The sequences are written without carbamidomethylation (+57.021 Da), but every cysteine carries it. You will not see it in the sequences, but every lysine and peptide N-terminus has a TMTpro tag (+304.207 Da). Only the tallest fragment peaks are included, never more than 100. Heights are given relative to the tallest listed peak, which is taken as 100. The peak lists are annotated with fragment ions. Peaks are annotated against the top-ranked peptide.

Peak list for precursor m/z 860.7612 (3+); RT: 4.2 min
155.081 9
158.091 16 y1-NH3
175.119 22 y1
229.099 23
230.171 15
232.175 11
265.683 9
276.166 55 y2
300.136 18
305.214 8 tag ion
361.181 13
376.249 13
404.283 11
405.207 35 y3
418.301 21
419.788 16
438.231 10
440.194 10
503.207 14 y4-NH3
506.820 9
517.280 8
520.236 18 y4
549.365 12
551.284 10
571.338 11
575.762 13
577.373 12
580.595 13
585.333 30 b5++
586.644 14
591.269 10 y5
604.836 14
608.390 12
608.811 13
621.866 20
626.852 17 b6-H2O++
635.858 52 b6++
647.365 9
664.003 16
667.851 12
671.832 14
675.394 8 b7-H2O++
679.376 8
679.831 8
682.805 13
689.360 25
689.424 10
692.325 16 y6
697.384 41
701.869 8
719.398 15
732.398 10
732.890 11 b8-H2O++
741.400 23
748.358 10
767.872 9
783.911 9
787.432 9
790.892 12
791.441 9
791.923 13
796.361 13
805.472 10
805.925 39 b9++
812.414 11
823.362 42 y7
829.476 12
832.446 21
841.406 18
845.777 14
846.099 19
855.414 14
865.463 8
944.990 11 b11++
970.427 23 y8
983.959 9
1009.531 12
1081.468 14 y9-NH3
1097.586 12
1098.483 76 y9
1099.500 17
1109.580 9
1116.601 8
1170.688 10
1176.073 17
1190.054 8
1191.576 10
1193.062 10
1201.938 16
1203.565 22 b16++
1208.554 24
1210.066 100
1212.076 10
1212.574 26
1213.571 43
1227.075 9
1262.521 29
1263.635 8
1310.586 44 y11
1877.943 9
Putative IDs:
- KESSETPDQFMTADETR | 0.99
PTMs: only the fixed ones | Protein: CD44 antigen (CD44, P16070) | Position in protein: 715-731 | Observed mass: 2579.262 Da | Stretches of unproven order: K1-E5, P7-D8

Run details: Species: Homo sapiens. Recorded for this sample: run type: fraction series; material: spinal cord tissue; extract: high-pH reversed-phase peptide fraction; fraction: 55. The peptides come from proteins digested with trypsin. The peptide ions were fragmented by HCD; the mass spectrometer was Orbitrap Astral.